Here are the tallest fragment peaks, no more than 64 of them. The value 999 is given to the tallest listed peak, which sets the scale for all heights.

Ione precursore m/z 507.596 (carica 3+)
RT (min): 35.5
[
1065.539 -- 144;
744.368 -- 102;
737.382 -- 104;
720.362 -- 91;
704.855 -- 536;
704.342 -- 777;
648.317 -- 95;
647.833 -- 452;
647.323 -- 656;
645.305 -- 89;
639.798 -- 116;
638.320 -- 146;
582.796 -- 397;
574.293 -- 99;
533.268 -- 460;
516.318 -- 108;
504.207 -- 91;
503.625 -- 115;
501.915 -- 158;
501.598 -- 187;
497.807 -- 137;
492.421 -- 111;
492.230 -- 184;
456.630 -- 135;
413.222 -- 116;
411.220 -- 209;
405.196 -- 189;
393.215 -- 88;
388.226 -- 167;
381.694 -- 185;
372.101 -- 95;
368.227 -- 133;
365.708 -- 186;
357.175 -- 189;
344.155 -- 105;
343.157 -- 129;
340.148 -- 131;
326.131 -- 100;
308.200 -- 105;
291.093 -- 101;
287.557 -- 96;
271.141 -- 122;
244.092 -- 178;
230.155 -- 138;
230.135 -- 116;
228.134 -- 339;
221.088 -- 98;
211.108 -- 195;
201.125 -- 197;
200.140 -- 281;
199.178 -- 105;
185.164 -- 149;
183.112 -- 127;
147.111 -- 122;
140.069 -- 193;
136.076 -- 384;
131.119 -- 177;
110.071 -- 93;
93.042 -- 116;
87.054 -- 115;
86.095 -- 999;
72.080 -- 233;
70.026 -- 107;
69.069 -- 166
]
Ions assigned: Imm-L/I at 86.095 | y13^2 at 704.342 | y12^2 at 647.323 | y10^2 at 533.268 | y11^2 at 582.796 | Imm-Y at 136.076 | b2 at 228.134 | a2 at 200.140 | Imm-V at 72.080 | b2-NH3 at 211.108 | b3 at 357.175 | precursor-H2O^3 at 501.598 | y7^2 at 365.708 | int. NE at 244.092 | precursor-NH3^3 at 501.915 | y12-H2O^2 at 638.320 | y10 at 1065.539 | y4^2 at 230.155 | b3-NH3 at 340.148 | int. NEV at 343.157 | y1 at 147.111 | Imm-N at 87.054 | y5 at 516.318 | y6^2 at 308.200 | y11-NH3^2 at 574.293
Suggested sequence: LNEVGYDDVGGVRK
Assignment confidence: 0.99
Elemental formula: C65H105N19O23 | Theoretical neutral mass: 1519.7631 Da | Explained intensity: 55% | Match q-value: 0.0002 | Observed mass: 1519.766 Da | Residues whose order the peaks leave open: G5-D7, G11-R13

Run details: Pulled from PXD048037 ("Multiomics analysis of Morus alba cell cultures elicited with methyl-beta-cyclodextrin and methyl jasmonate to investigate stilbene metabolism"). Material from Morus alba was analysed. Sample details: material: suspension culture cells; extract: total protein, phenol extraction, tryptic digest. The protease used was trypsin. Fragmentation was carried out by CID, with 6550 iFunnel Q-TOF LC/MS as the instrument.